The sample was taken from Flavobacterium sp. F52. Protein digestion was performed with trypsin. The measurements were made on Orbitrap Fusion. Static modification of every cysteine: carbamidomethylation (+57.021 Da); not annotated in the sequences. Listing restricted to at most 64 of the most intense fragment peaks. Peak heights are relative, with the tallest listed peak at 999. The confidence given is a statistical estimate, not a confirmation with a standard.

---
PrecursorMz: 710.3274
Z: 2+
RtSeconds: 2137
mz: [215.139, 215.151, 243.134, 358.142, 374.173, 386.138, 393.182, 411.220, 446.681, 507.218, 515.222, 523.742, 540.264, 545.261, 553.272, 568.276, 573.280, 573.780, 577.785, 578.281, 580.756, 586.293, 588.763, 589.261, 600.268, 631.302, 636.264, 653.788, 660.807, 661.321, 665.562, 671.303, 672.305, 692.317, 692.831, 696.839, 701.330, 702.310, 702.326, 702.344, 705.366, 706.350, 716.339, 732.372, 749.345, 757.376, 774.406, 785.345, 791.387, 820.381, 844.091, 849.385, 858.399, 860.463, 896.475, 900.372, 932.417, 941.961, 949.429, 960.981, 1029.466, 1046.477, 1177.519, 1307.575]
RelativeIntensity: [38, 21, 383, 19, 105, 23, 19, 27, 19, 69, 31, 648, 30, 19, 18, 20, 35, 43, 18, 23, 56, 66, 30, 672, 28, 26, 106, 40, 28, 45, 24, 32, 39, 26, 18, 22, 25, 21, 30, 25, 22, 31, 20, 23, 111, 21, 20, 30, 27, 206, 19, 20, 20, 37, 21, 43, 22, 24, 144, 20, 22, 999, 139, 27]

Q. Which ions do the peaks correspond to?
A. 393.182 y3 +MDK, 507.218 y4 +N, 636.264 y5 +E, 749.345 y6 +L, 820.381 y7 +A, 949.429 y8 +E, 1046.477 y9 +P, 523.742 y9²⁺, 1177.519 y10 +M, 589.261 y10²⁺, 653.788 y11²⁺ +E, 243.134 b2 +IE, 374.173 b3 +M, 600.268 b5 +PE, 671.303 b6 +A, 1029.466 y9-NH3, 515.222 y9-NH3²⁺, 580.756 y10-NH3²⁺, 215.139 a2, 701.330 p-H2O²⁺, 358.142 EMP internal, 411.220 PEAL internal, 540.264 PEALE internal

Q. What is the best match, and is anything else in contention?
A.
1. IEMPEALENMDK	very strong

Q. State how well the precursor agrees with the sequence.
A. The mass error is -1.3 ppm, as the calculated m/z is 710.3284.

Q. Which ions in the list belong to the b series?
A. b2, b3, b5 and b6.

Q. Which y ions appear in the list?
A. y3, y4, y5, y6, y7, y8, y9, y10 and y11.

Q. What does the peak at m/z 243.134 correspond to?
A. That's b2 at m/z 243.134, in other words the first 2 residues (IE), charge 1+.